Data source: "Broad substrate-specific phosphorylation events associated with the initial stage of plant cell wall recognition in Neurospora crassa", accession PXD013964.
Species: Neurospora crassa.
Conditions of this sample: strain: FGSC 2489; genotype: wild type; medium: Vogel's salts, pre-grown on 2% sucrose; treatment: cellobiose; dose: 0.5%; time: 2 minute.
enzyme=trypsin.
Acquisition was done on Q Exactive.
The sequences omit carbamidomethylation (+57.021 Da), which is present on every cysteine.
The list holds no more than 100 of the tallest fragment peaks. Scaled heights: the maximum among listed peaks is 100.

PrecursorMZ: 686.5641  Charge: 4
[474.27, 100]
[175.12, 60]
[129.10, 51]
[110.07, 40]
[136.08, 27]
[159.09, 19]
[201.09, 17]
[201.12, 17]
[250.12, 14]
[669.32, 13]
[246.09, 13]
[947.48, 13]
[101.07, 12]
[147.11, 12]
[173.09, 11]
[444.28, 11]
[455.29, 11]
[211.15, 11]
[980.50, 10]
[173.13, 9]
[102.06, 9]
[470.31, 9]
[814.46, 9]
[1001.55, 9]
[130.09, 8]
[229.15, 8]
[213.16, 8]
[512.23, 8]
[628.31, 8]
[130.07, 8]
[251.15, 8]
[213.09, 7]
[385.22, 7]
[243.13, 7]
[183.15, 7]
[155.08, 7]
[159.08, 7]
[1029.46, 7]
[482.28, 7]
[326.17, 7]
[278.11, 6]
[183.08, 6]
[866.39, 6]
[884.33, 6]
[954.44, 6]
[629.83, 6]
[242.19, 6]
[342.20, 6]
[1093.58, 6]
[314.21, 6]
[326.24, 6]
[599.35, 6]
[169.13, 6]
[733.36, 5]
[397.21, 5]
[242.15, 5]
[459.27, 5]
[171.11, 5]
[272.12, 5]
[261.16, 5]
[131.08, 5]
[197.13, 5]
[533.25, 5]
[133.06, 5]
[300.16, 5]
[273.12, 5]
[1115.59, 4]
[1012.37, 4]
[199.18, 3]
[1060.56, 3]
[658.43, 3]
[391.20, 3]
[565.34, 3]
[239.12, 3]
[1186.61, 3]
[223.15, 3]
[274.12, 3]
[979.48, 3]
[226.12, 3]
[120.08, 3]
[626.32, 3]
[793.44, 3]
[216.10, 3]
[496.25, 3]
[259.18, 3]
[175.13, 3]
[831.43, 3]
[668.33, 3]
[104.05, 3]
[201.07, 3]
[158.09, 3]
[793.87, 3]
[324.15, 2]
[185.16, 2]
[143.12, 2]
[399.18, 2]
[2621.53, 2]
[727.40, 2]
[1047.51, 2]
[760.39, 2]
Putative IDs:
#1 TGTNHEEDQPVHLQVEDWDQHTK	0.90
Mods: none | Chemical formula: C116H171N35O43 | Calculated monoisotopic mass: 2742.2270 Da | Error: +0.1 ppm | Source protein: Electron transfer flavoprotein-ubiquinone oxidoreductase (NCU04768, Q7S640) | Organism: Neurospora crassa | Order taken from the database: T1-G2, T3-D8, Q9-Q14, V15-W18, D19-Q20, H21-T22
Assignments: immonium Q = 101.07, immonium E = 102.06, immonium H = 110.07, y1-H2O = 129.10, y1-NH3 = 130.09, a2 = 131.08, y1 = 147.11, b2 = 159.08, immonium W = 159.09, y3 = 385.22, y6-NH3²⁺ = 399.18, y4-NH3 = 496.25, y5 = 628.31, b14²⁺ = 793.87, b22³⁺ = 866.39, b8 = 884.33